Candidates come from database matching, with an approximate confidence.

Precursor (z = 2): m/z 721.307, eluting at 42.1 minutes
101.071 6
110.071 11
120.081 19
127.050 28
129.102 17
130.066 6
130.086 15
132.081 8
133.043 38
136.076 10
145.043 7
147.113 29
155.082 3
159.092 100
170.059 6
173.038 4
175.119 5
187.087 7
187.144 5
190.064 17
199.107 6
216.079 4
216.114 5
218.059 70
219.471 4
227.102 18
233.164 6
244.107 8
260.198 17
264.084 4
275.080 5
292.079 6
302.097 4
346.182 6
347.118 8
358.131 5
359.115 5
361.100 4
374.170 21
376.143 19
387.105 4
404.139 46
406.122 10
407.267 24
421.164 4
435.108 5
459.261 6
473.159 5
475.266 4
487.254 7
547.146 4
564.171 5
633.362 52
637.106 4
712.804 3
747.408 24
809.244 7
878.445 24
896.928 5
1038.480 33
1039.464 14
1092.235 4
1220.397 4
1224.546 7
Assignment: C(+57.02)GWC(+57.02)MNPEFLK
Reliability: confident
Chemical formula: C63H92N16O17S3
Calculated monoisotopic mass: 1440.5988 Da
Matched intensity: 75%
Bonds covered: 8 of 10
Species: Salmo salar
Measured neutral mass: 1440.599 Da
Annotation:
imm(F)	120.081
y1-H2O	129.102
y1-NH3	130.086
a1	133.043
y1	147.113
imm(W)	159.092
a2	190.064
int(PE-CO)	199.107
int(GW-CO)	216.114
b2	218.059
int(PE)	227.102
int(GW)	244.107
y2	260.198
int(C(+57.02)M-CO)	264.084
int(C(+57.02)M)	292.079
int(WC(+57.02))	347.118
int(PEF)	374.170
a3	376.143
b3	404.139
int(C(+57.02)MN)	406.122
y3	407.267
int(PEFL)	487.254
b4	564.171
y5	633.362
p-NH3^2+	712.804
y6	747.408
y7	878.445
y8	1038.480
y9	1224.546

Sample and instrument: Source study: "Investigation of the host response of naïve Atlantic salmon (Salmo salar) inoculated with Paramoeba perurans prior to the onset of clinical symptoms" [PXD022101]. The sample derives from Salmo salar. The sample: material: blood serum. Enzyme used for proteolysis: trypsin. MS/MS on Q Exactive, fragmentation by HCD.